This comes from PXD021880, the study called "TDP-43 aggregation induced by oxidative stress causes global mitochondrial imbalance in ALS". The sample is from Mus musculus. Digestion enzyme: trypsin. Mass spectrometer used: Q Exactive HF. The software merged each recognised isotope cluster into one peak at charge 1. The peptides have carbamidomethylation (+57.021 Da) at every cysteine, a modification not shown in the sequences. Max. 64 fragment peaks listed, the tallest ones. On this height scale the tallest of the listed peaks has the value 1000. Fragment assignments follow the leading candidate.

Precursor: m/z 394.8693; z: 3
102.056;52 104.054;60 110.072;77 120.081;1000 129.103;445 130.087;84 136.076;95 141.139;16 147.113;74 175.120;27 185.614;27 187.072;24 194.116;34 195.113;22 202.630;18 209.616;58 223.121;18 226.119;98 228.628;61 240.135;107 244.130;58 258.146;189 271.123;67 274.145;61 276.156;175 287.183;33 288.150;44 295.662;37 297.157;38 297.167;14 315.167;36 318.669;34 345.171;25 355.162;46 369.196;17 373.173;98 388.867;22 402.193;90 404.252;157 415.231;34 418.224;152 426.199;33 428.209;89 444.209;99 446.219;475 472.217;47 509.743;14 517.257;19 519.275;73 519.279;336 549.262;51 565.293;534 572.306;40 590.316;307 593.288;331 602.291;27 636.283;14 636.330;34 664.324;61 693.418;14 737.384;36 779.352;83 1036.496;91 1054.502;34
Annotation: imm. F (120.081) | a5 (565.293) | b4 (446.219) | y1-H2O (129.103) | y4 (519.279) | b5 (593.288) | y5 (590.316) | y2-H2O (258.146) | y2 (276.156) | y3 (404.252) | a4 (418.224) | int. ADKE (444.209) | int. DKE (373.173) | b9 (1036.496) | b4-H2O (428.209) | y1-NH3 (130.087) | b7 (779.352) | y1 (147.113) | b2-NH3 (271.123) | b6 (664.324) | imm. M (104.054) | int. DK (244.130) | imm. E (102.056) | int. DKE-H2O (355.162) | b2 (288.150) | y5-H2O (572.306) | y5 2+ (295.662) | int. ADK (315.167) | y6 (737.384) | a6 (636.330) | y3-NH3 2+ (194.116) | b3 (345.171) | int. AD (187.072) | parent-H2O 3+ (388.867) | y3 2+ (202.630) | y6 2+ (369.196) | b9-H2O 2+ (509.743)
Possible peptides:
* MRGTFADKEK, 99%
Mods: none | Calculated mass: 1181.5863 Da | Precursor mass error: -0.2 ppm | Neutral mass: 1181.586 Da